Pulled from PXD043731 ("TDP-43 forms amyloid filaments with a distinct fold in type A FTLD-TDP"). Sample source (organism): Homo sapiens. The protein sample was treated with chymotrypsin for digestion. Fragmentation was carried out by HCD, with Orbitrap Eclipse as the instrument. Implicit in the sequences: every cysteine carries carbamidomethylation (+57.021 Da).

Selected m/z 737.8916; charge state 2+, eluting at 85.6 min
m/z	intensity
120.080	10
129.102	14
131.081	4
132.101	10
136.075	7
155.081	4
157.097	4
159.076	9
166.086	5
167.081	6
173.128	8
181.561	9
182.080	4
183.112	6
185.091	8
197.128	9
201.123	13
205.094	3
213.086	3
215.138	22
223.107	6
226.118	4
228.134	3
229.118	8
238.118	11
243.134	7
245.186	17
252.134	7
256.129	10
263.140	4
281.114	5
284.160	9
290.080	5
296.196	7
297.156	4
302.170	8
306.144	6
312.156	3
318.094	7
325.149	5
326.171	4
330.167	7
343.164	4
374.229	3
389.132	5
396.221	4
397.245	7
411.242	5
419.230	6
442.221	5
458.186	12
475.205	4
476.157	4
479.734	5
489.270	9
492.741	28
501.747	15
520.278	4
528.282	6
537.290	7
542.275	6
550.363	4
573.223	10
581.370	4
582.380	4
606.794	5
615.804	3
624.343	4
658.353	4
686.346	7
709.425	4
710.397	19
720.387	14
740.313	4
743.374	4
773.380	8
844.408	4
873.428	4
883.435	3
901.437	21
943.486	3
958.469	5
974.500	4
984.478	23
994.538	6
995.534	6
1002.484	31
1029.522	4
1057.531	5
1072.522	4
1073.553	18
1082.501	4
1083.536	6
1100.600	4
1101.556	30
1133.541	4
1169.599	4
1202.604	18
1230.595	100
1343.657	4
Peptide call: SAEERISQTVEIL
ID confidence: 99%
Mass error: +0.8 ppm
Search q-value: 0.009
Measured neutral mass: 1473.769 Da
Fragment annotation: {"y1": 132.101, "y2": 245.186, "y3": 374.229, "b2": 159.076, "b6": 686.346, "b7": 773.380, "b8": 901.437, "b9": 1002.484, "b9^2": 501.747, "b10": 1101.556, "b11": 1230.595, "b11^2": 615.804, "b8-18": 883.435, "b8-18^2": 442.221, "b9-18": 984.478, "b9-18^2": 492.741, "b10-18": 1083.536, "b10-18^2": 542.275, "b11-18^2": 606.794, "a2": 131.081, "a6": 658.353, "a10": 1073.553, "a11": 1202.604, "int TVE-18": 312.156, "int TVE": 330.167}